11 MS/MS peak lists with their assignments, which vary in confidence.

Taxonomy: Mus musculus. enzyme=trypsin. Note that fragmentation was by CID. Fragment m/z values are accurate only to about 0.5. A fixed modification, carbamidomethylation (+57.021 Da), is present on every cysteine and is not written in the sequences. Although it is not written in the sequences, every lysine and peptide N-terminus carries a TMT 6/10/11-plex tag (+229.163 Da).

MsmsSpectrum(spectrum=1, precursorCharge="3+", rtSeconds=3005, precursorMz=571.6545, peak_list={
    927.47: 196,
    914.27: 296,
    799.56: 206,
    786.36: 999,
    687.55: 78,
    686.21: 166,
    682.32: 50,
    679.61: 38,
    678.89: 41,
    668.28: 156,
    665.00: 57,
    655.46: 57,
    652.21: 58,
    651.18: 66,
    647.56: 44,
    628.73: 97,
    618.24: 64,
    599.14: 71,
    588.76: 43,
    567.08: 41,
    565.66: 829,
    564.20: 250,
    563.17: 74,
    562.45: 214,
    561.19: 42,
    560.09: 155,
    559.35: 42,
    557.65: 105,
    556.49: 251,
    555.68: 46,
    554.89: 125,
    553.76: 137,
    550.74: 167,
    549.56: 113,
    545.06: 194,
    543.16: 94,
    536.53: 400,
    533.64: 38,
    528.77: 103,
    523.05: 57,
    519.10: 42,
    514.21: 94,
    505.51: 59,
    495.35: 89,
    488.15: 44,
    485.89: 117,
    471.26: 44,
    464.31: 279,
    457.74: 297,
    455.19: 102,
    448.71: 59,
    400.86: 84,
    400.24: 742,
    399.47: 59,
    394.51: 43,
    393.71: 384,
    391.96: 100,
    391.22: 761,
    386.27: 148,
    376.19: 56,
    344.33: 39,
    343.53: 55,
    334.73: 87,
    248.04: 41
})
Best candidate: LGAQSIQPTANLDR
ID confidence: near certain, 99%
Close rivals: nothing close
Monoisotopic mass: 1711.9420 Da
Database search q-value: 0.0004
Taxon: Mus musculus
Explained peaks:
| m/z | ion |
|---|---|
| 393.71 | y7 2+ |
| 400.24 | b2 |
| 455.19 | b7-H2O 2+ |
| 457.74 | y8 2+ |
| 464.31 | b7 2+ |
| 471.26 | b3 |
| 514.21 | y9 2+ |
| 565.66 | precursor-H2O 3+ |
| 668.28 | b5-H2O |
| 686.21 | b5 or y13 2+ |
| 786.36 | y7 |
| 799.56 | b6 |
| 914.27 | y8 |
| 927.47 | b7 |

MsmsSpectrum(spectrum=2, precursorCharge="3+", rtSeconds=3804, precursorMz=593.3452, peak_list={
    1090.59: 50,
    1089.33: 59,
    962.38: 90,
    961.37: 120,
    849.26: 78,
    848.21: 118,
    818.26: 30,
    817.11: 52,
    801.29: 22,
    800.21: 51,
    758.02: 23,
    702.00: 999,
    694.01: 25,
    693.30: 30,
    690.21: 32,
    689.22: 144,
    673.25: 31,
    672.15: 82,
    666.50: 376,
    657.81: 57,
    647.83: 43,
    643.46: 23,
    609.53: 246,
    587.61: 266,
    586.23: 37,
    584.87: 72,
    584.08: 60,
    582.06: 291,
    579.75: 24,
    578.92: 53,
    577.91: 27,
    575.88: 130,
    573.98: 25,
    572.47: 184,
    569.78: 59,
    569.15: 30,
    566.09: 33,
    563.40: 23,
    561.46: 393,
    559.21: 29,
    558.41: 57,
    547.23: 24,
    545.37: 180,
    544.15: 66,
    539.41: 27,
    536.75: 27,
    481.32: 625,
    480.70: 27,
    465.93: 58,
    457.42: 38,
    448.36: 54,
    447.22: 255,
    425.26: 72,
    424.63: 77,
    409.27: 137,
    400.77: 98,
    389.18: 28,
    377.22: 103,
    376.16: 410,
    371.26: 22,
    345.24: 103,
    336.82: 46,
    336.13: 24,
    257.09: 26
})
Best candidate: ETLQFLQQNAK
ID confidence: near certain, 99%
Close rivals: nothing close
Monoisotopic mass: 1777.0140 Da
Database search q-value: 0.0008
Taxon: Mus musculus
Explained peaks:
| m/z | ion |
|---|---|
| 345.24 | y4 2+ |
| 376.16 | y1 |
| 377.22 | y1 isotope |
| 409.27 | y5 2+ |
| 424.63 | b5 2+ |
| 447.22 | y2 |
| 448.36 | y2 isotope |
| 481.32 | b6 2+ |
| 539.41 | y7 2+ |
| 545.37 | b7 2+ or a3 |
| 561.46 | y3 |
| 587.61 | precursor-H2O 3+ |
| 609.53 | b8 2+ |
| 666.50 | b9 2+ |
| 672.15 | y4-NH3 |
| 673.25 | y4-NH3 isotope |
| 689.22 | y4 |
| 690.21 | y4 isotope |
| 702.00 | b10 2+ |
| 848.21 | b5 |
| 849.26 | b5 isotope |
| 961.37 | b6 |
| 962.38 | b6 isotope |

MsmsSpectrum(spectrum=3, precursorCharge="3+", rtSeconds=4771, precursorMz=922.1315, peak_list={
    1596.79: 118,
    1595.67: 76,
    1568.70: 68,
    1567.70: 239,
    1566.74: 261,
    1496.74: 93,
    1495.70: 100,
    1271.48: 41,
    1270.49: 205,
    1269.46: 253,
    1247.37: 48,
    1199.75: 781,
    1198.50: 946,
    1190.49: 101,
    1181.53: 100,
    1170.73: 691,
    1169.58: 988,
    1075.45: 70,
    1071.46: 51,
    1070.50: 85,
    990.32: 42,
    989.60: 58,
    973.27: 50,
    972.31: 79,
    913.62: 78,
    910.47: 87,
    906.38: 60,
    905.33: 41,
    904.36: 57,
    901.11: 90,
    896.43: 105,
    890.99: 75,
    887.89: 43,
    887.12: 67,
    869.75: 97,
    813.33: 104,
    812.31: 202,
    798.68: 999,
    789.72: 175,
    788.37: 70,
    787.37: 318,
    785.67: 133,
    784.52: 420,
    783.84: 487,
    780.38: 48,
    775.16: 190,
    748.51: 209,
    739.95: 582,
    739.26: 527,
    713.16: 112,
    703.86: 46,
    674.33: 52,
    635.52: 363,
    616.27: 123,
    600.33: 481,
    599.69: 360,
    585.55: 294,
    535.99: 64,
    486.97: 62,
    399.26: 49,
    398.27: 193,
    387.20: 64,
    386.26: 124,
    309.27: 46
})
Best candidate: TQSQLPADVPGTAAPECPVTENPR
ID confidence: very likely, 90%
Close rivals: nothing close
Monoisotopic mass: 2763.3700 Da
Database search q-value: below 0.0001
Taxon: Mus musculus
Explained peaks:
| m/z | ion |
|---|---|
| 386.26 | y3 |
| 585.55 | b9 2+ |
| 599.69 | y10 2+ |
| 616.27 | y5 |
| 635.52 | y11 2+ |
| 674.33 | b4 |
| 703.86 | b12-H2O 2+ |
| 713.16 | b12 2+ |
| 739.26 | b13-H2O 2+ |
| 748.51 | b13 2+ |
| 783.84 | b14 2+ |
| 787.37 | b5 |
| 788.37 | b5 isotope |
| 798.68 | y15 2+ |
| 812.31 | y7 |
| 813.33 | y7 isotope |
| 896.43 | y17-H2O 2+ |
| 972.31 | y8 |
| 973.27 | y8 isotope |
| 989.60 | y19 2+ |
| 1070.50 | b8 |
| 1071.46 | b8 isotope |
| 1075.45 | b19 2+ |
| 1169.58 | b9 |
| 1170.73 | b9 isotope |
| 1190.49 | b21 2+ |
| 1198.50 | y10 |
| 1269.46 | y11 |
| 1270.49 | y11 isotope |
| 1495.70 | b13 |
| 1496.74 | b13 isotope |
| 1566.74 | b14 |
| 1567.70 | b14 isotope |
| 1595.67 | y15 |

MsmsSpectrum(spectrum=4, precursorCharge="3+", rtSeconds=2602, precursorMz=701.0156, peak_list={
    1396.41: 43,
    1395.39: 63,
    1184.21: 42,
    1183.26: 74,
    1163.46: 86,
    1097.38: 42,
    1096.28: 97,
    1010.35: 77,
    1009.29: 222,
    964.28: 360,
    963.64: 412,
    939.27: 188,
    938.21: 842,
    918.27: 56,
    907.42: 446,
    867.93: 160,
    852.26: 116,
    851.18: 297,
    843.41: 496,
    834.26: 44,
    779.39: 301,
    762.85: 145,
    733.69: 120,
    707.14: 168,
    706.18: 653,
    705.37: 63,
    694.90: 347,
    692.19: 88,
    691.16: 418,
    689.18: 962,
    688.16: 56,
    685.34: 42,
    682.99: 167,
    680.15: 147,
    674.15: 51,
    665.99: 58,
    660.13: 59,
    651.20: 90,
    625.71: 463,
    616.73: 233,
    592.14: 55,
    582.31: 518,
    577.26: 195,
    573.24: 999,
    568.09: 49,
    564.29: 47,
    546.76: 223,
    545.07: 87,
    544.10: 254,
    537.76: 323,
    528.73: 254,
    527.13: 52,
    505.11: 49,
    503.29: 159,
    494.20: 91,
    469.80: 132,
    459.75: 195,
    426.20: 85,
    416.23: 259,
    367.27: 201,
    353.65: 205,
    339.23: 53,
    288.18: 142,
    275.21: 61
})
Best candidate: HPLEPDSSASCFQQLR
ID confidence: near certain, 99%
Close rivals: nothing close
Monoisotopic mass: 2100.0261 Da
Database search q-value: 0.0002
Taxon: Mus musculus
Explained peaks:
| m/z | ion |
|---|---|
| 288.18 | y2 |
| 353.65 | b4 2+ |
| 416.23 | y3 |
| 426.20 | y6 2+ |
| 459.75 | b6 2+ |
| 469.80 | y7 2+ |
| 503.29 | b7 2+ |
| 505.11 | y8 2+ |
| 527.13 | y4-NH3 |
| 537.76 | b8-H2O 2+ |
| 544.10 | y4 |
| 545.07 | y4 isotope |
| 546.76 | b8 2+ |
| 573.24 | b9-H2O 2+ |
| 577.26 | b3 |
| 582.31 | b9 2+ |
| 592.14 | y10 2+ |
| 616.73 | b10-H2O 2+ |
| 625.71 | b10 2+ |
| 674.15 | y5-NH3 |
| 688.16 | b4-H2O |
| 691.16 | y5 |
| 692.19 | y5 isotope |
| 694.90 | precursor-H2O 3+ |
| 706.18 | b4 |
| 707.14 | b4 isotope |
| 762.85 | y13 2+ |
| 779.39 | b12 2+ |
| 843.41 | b13 2+ |
| 851.18 | y6 |
| 852.26 | y6 isotope |
| 867.93 | y15 2+ |
| 907.42 | b14 2+ |
| 918.27 | b6 |
| 938.21 | y7 |
| 939.27 | y7 isotope |
| 963.64 | b15 2+ |
| 1009.29 | y8 |
| 1010.35 | y8 isotope |
| 1096.28 | y9 |
| 1097.38 | y9 isotope |
| 1163.46 | b9 |
| 1183.26 | y10 |
| 1184.21 | y10 isotope |
| 1395.39 | y12 |
| 1396.41 | y12 isotope |

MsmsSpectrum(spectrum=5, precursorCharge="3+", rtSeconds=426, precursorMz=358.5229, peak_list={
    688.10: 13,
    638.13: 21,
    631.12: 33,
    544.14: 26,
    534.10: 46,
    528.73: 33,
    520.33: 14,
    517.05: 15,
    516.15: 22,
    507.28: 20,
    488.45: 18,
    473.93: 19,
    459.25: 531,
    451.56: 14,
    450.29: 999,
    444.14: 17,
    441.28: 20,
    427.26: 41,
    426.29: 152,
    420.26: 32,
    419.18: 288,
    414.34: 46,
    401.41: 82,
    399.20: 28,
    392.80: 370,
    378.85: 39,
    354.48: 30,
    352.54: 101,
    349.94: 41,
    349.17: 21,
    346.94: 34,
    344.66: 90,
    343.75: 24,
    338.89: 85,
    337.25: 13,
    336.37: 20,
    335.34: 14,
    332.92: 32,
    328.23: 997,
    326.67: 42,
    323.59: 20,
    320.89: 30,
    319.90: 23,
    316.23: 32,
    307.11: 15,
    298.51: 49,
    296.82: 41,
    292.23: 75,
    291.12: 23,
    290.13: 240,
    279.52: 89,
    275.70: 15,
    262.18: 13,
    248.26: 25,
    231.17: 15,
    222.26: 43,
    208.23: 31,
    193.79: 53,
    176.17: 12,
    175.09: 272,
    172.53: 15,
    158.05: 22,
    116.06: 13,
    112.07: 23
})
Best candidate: RGPDEDR
ID confidence: near certain, 99%
Close rivals: nothing close
Monoisotopic mass: 1072.5464 Da
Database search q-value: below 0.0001
Taxon: Mus musculus
Explained peaks:
| m/z | ion |
|---|---|
| 175.09 | y1 |
| 290.13 | y2 |
| 316.23 | y5 2+ |
| 328.23 | b4 2+ |
| 344.66 | y6 2+ |
| 352.54 | precursor-H2O 3+ |
| 392.80 | b5 2+ |
| 419.18 | y3 |
| 420.26 | y3 isotope |
| 426.29 | b2-NH3 |
| 427.26 | b2-NH3 isotope |
| 450.29 | b6 2+ |
| 534.10 | y4 |
| 631.12 | y5 |

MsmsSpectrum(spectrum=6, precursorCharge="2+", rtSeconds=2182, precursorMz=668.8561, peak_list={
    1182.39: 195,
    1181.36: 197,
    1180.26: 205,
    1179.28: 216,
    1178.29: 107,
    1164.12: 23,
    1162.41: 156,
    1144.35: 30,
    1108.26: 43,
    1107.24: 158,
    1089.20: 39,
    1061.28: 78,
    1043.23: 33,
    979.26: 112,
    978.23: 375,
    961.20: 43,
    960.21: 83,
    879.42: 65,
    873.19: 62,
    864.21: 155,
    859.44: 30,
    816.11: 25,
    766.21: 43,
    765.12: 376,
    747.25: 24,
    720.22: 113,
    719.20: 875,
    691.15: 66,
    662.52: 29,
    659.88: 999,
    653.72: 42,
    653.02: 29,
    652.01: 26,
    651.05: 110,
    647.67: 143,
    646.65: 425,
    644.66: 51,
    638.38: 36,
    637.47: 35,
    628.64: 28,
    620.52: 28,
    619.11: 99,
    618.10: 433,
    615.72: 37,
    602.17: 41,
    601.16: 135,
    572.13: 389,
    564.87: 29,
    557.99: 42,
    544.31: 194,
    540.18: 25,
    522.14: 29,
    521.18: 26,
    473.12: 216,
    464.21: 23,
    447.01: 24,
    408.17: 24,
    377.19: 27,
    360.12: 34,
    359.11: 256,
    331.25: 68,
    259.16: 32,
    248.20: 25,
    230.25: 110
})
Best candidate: ENVFPGSTTR
ID confidence: near certain, 99%
Close rivals: nothing close
Monoisotopic mass: 1335.6986 Da
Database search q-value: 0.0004
Taxon: Mus musculus
Explained peaks:
| m/z | ion |
|---|---|
| 359.11 | b1 |
| 360.12 | b1 isotope |
| 377.19 | y3 |
| 447.01 | y4-NH3 |
| 464.21 | y4 |
| 473.12 | b2 |
| 521.18 | y5 |
| 572.13 | b3 |
| 601.16 | y6-NH3 |
| 602.17 | y6-NH3 isotope |
| 618.10 | y6 |
| 619.11 | y6 isotope |
| 659.88 | precursor-H2O 2+ |
| 691.15 | a4 |
| 719.20 | b4 |
| 720.22 | b4 isotope |
| 747.25 | y7-H2O |
| 765.12 | y7 |
| 766.21 | y7 isotope |
| 864.21 | y8 |
| 873.19 | b6 |
| 960.21 | b7 |
| 978.23 | y9 |
| 979.26 | y9 isotope |
| 1061.28 | b8 |
| 1144.35 | b9-H2O |
| 1162.41 | b9 |

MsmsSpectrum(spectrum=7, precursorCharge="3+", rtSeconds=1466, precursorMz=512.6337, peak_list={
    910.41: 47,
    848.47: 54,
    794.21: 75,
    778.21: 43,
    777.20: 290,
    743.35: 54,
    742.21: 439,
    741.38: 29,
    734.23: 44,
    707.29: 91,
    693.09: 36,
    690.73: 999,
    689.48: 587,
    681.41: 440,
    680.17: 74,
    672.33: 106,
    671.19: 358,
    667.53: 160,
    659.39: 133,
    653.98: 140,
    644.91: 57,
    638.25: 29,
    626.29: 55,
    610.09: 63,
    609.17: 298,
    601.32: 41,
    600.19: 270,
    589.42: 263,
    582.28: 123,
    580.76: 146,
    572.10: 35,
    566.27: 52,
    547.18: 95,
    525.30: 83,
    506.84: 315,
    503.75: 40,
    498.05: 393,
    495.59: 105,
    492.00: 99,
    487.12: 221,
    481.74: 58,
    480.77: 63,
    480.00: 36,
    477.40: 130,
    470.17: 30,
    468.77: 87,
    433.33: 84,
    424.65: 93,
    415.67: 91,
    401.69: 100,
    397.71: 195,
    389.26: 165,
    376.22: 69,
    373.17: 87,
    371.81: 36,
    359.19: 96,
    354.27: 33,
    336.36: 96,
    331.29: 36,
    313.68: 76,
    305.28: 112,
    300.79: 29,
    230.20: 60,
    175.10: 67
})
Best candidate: EQLAAPAPRPTR
ID confidence: near certain, 99%
Close rivals: nothing close
Monoisotopic mass: 1534.8783 Da
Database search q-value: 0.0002
Taxon: Mus musculus
Explained peaks:
| m/z | ion |
|---|---|
| 175.10 | y1 |
| 313.68 | y5 2+ |
| 359.19 | b1 |
| 373.17 | y3 |
| 397.71 | y7 2+ |
| 433.33 | y8 2+ |
| 468.77 | y9 2+ |
| 470.17 | b2-NH3 |
| 487.12 | b2 |
| 506.84 | precursor-H2O 3+ |
| 525.30 | y10 2+ |
| 582.28 | b9 2+ or b3-H2O |
| 589.42 | y11 2+ |
| 600.19 | b3 |
| 601.32 | b3 isotope |
| 609.17 | y5-NH3 |
| 610.09 | y5-NH3 isotope |
| 626.29 | y5 |
| 671.19 | b4 |
| 672.33 | b4 isotope |
| 681.41 | b11 2+ |
| 742.21 | b5 |
| 743.35 | b5 isotope |
| 794.21 | y7 |
| 910.41 | b7 |

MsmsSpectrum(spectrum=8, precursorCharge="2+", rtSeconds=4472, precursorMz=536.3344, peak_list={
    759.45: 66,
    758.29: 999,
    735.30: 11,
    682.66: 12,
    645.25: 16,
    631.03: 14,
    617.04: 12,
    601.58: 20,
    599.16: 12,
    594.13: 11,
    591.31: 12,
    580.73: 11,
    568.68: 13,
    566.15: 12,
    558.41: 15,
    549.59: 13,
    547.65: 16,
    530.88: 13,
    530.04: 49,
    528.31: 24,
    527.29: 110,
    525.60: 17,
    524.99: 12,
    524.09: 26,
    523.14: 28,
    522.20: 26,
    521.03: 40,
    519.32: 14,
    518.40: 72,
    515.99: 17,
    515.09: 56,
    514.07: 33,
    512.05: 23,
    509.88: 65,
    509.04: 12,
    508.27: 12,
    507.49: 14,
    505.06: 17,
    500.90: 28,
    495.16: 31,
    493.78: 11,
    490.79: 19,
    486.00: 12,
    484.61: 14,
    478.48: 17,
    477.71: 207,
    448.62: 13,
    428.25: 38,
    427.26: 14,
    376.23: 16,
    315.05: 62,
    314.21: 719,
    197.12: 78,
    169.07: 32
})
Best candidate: TQVSIPVV
ID confidence: likely, 80%
Close rivals: none of these (long shot, 20%)
Explained peaks:
| m/z | ion |
|---|---|
| 314.21 | y3 |
| 514.07 | y5 |
| 527.29 | precursor-H2O 2+ |
| 758.29 | b5 |
| 759.45 | b5 isotope |

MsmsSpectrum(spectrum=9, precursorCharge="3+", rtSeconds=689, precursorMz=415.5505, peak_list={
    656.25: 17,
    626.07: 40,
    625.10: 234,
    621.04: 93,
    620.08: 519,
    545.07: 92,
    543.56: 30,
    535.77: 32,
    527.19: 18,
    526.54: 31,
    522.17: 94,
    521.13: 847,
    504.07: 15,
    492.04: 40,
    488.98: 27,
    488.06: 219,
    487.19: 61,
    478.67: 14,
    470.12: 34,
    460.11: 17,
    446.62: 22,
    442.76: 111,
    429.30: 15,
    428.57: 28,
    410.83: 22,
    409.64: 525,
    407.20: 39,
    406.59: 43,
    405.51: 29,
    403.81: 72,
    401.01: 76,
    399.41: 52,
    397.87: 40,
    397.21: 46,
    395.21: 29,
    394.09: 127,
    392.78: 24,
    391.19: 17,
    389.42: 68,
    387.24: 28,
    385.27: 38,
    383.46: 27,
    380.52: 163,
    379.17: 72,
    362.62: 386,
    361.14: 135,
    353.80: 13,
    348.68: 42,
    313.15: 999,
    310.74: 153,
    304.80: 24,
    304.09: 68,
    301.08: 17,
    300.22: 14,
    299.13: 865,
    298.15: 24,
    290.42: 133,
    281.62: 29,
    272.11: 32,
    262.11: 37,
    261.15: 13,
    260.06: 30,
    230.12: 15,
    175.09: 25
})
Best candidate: GNSHVCVSR
ID confidence: near certain, 99%
Close rivals: nothing close
Monoisotopic mass: 1243.6294 Da
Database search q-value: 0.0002
Taxon: Mus musculus
Explained peaks:
| m/z | ion |
|---|---|
| 262.11 | y2 |
| 310.74 | y5 2+ |
| 313.15 | b4 2+ |
| 361.14 | y3 |
| 362.62 | b5 2+ |
| 401.01 | b2 |
| 409.64 | precursor-H2O 3+ |
| 442.76 | b6 2+ |
| 488.06 | b3 |
| 488.98 | b3 isotope |
| 521.13 | y4 |
| 522.17 | y4 isotope |
| 620.08 | y5 |
| 621.04 | y5 isotope |
| 625.10 | b4 |
| 626.07 | b4 isotope |

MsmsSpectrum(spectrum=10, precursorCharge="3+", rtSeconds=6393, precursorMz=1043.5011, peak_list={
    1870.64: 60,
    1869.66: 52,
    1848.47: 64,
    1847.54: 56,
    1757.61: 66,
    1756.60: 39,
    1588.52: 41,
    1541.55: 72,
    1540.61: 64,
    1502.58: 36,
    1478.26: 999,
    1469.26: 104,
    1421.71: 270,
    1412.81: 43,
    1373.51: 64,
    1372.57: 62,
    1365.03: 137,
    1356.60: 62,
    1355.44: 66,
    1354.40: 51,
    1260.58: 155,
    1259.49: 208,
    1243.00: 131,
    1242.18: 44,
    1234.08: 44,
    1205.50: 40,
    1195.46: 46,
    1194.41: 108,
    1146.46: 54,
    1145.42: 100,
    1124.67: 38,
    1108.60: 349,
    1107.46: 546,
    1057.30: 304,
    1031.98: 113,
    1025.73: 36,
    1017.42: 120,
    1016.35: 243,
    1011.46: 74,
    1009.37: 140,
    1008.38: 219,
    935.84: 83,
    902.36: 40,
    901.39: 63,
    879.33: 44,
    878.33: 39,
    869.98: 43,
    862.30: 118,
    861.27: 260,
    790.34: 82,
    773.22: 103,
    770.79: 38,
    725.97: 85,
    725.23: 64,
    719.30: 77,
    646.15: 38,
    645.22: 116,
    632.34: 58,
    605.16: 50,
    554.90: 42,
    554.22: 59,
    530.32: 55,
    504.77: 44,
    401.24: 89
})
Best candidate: DLFNAAFVSCWSELNEDQQDELIR
ID confidence: near certain, 99%
Close rivals: nothing close
Monoisotopic mass: 3127.4760 Da
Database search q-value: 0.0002
Taxon: Mus musculus
Explained peaks:
| m/z | ion |
|---|---|
| 401.24 | y3 |
| 530.32 | y4 |
| 605.16 | b3 |
| 645.22 | y5 |
| 646.15 | y5 isotope |
| 719.30 | b4 |
| 773.22 | y6 |
| 790.34 | b5 |
| 861.27 | b6 |
| 862.30 | b6 isotope |
| 901.39 | y7 |
| 902.36 | y7 isotope |
| 935.84 | b14 2+ |
| 1008.38 | b7 |
| 1009.37 | b7 isotope |
| 1011.46 | y16 2+ |
| 1016.35 | y8 |
| 1017.42 | y8 isotope |
| 1057.30 | b16 2+ |
| 1107.46 | b8 |
| 1108.60 | b8 isotope |
| 1145.42 | y9 |
| 1146.46 | y9 isotope |
| 1194.41 | b9 |
| 1195.46 | b9 isotope |
| 1205.50 | y20 2+ |
| 1243.00 | b19 2+ |
| 1259.49 | y10 |
| 1260.58 | y10 isotope |
| 1365.03 | b21 2+ |
| 1372.57 | y11 |
| 1373.51 | y11 isotope |
| 1540.61 | b11 |
| 1541.55 | b11 isotope |
| 1588.52 | y13 |
| 1756.60 | b13 |
| 1869.66 | b14 |
| 1870.64 | b14 isotope |

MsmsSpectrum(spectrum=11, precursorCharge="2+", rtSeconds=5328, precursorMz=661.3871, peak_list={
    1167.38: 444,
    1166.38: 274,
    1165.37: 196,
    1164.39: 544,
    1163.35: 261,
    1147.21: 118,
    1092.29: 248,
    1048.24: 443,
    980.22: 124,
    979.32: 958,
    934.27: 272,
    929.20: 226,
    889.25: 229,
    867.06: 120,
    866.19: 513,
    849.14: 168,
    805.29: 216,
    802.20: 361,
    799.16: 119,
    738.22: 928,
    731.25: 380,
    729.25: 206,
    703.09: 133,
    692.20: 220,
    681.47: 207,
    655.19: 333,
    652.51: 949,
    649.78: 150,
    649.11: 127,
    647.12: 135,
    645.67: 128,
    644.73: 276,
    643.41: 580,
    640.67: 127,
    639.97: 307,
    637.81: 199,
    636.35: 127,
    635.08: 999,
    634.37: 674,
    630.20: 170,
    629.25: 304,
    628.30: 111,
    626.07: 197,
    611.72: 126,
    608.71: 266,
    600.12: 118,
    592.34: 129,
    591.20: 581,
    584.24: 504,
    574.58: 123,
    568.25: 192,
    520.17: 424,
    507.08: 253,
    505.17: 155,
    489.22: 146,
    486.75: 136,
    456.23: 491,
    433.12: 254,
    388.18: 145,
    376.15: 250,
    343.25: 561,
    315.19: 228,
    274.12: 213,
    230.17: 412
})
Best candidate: YSLVLENVR
ID confidence: very likely, 90%
Close rivals: nothing close
Monoisotopic mass: 1320.7604 Da
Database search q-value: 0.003
Taxon: Mus musculus
Explained peaks:
| m/z | ion |
|---|---|
| 274.12 | y2 |
| 388.18 | y3 |
| 652.51 | precursor-H2O 2+ |
| 729.25 | y6 |